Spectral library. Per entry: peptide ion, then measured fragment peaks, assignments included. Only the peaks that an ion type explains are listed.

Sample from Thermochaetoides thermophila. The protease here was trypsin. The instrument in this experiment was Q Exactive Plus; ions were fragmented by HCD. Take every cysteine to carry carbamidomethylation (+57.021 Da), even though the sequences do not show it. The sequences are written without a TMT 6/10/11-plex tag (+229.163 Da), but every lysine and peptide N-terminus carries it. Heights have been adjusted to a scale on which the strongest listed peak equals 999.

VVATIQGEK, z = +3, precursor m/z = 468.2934
230.170	257	tag ion
244.157	44	y2-H2O 2+
301.243	69	a1
329.238	157	b1
336.696	172	y4-H2O 2+
376.275	445	y1
428.306	202	b2
471.347	28	a3
487.306	62	y2-H2O
499.343	439	b3
505.317	159	y2
544.328	142	y3-H2O
562.338	801	y3
572.396	102	a4
582.380	475	b4-H2O
600.391	999	b4
672.385	62	y4-H2O
673.370	495	y4-NH3
685.480	35	a5
690.397	253	y4
695.464	113	b5-H2O
713.475	153	b5
Conf.: 99%

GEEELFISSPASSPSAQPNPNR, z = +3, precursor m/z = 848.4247
120.080	351	imm. F
141.102	94	int(PA-CO)
169.097	111	int(PA)
175.118	108	y1
185.091	85	int(SP)
230.169	172	tag ion
238.118	116	int(SPA-H2O)
256.128	110	int(SPA)
343.160	61	int(SSPA)
384.187	64	int(PSAQ)
386.213	98	y3
416.233	48	b2
490.748	78	y9 2+
545.275	61	b3
580.282	64	y5-NH3
597.308	413	y5
674.318	393	b4
725.365	90	y6
759.405	95	a5
787.400	995	b5
796.409	92	y7
883.437	96	y8
906.474	104	a6
934.470	999	b6
980.488	947	y9
1047.553	336	b7
1067.517	225	y10
1116.577	120	b8-H2O
1134.586	180	b8
1154.552	312	y11
1203.608	228	b9-H2O
1221.618	146	b9
1225.586	77	y12
1322.640	471	y13
1409.669	98	y14
1496.699	72	y15
Conf.: 99%

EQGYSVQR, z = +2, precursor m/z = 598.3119
112.086	110	imm. R-NH3
136.075	104	imm. Y
158.092	111	y1-NH3
175.118	991	y1
228.134	60	int(VQ)
230.170	828	tag ion
286.150	346	y2-NH3
303.177	74	y2
331.216	205	a1
359.212	437	b1
459.275	62	a2
487.271	209	b2
544.290	254	b3
589.311	393	parent-H2O 2+
589.808	419	parent-NH3 2+
652.343	80	y5
679.359	156	a4
707.355	478	b4
709.362	340	y6
766.391	102	a5
776.376	374	b5-H2O
794.386	999	b5
820.395	90	y7-NH3
837.417	528	y7
865.461	175	a6
875.440	296	b6-H2O
893.455	713	b6
993.517	138	a7
1021.511	471	b7
Conf.: 90%

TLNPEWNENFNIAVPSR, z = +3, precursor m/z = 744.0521
120.080	127	imm. F
159.091	398	imm. W
175.118	135	y1
199.107	41	int(PE-CO)
226.081	33	int(NE-H2O)
227.102	63	int(PE)
228.134	43	int(LN)
230.169	86	tag ion
234.123	35	int(NF-CO)
244.092	78	int(NE)
262.118	78	int(NF)
299.170	46	int(NIA)
301.128	59	int(WN)
331.217	62	b1
341.192	45	y3-H2O
342.176	135	y3-NH3
359.202	886	y3
430.170	40	int(EWN)
444.300	146	b2
458.271	230	y4
529.308	461	y5
530.350	47	a3
558.343	918	b3
642.392	186	y6
756.437	433	y7
767.409	42	b5-NH3
784.438	999	b5
903.503	175	y8
942.522	93	a6
970.517	248	b6
1000.521	39	y9-NH3
1017.545	218	y9
1084.562	116	b7
1129.566	40	y10-NH3
1146.587	104	y10
1213.602	81	b8
1243.609	41	y11-NH3
1260.630	110	y11
1327.640	56	b9
1446.709	40	y12
Conf.: 99%

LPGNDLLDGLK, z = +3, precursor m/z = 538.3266
201.123	23	int(DL-CO)
229.118	34	int(DL)
230.170	210	tag ion
286.137	27	int(LDG)
315.258	35	a1
343.253	264	b1
376.275	528	y1
384.151	88	int(PGND)
489.359	97	y2
497.327	37	b3
546.380	365	y3
611.369	82	b4
643.397	38	y4-H2O
661.407	579	y4
726.397	999	b5
756.487	35	y5-H2O
774.491	159	y5
839.481	372	b6
952.566	23	b7
1124.612	39	b9
Conf.: 99%

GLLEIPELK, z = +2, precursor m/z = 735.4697
230.170	314	tag ion
287.191	93	b1
372.280	88	a2
376.275	253	y1
400.274	191	b2
485.364	37	a3
489.359	214	y2
513.359	178	b3
614.407	81	a4
618.400	41	y3
642.401	724	b4
715.454	999	y4
726.464	70	parent-H2O 2+
727.491	109	a5
755.485	587	b5
828.538	204	y5
939.567	28	y6-H2O
957.581	117	y6
981.581	114	b7
1070.666	103	y7
1094.667	45	b8
1183.756	25	y8
Conf.: 99%